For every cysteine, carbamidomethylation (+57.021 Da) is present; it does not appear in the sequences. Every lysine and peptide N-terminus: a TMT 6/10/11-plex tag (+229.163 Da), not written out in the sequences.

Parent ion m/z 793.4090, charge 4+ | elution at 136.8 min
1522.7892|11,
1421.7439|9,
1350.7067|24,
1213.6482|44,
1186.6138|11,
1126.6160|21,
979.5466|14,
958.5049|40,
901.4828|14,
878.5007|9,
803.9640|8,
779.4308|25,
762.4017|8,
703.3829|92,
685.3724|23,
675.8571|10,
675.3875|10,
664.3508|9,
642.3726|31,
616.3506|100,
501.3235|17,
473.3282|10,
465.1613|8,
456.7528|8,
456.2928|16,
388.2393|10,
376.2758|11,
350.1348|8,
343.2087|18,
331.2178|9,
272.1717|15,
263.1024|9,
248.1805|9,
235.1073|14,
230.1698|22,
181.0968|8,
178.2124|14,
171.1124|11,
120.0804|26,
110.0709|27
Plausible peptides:
1. TGLDSPTGIDFSDITAHSFTVHWIAPR (secure, 99%)
Mods: only the fixed ones
Chemical formula: C141[13C]4H217N36[15N]O43
Monoisotopic mass: 3169.6036 Da
Precursor error: +1.1 ppm
Matched intensity: 92%
Residues the ladder does not order: P6-T7, I9-D10, F11-I14, P26-R27
Fragment ions: 272.1717 [y_2 +PR]; 343.2087 [y_3 +A]; 456.2928 [y_4 +I]; 642.3726 [y_5 +W]; 779.4308 [y_6 +H]; 878.5007 [y_7 +V]; 979.5466 [y_8 +T]; 1126.6160 [y_9 +F]; 1213.6482 [y_10 +S]; 1350.7067 [y_11 +H]; 675.8571 [y_11++]; 1421.7439 [y_12 +A]; 1522.7892 [y_13 +T]; 331.2178 [b_1 +T]; 388.2393 [b_2 +G]; 501.3235 [b_3 +L]; 616.3506 [b_4 +D]; 703.3829 [b_5 +S]; 901.4828 [b_7 +PT]; 958.5049 [b_8 +G]; 1186.6138 [b_10 +ID]; 762.4017 [y_6-NH3]; 685.3724 [b_5-H2O]; 473.3282 [a_3]; 675.3875 [a_5]; 171.1124 [GL internal]; 235.1073 [FS internal]; 263.1024 [DF internal]; 350.1348 [DFS internal]; 465.1613 [DFSD internal]; 110.0709 [imm(H)]; 120.0804 [imm(F)]; 230.1698 [whole tag]

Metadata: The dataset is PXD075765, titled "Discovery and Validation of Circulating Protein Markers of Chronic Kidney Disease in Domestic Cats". Sample species: Felis catus. Protein cleavage by trypsin. The instrument in this experiment was Orbitrap Fusion Lumos.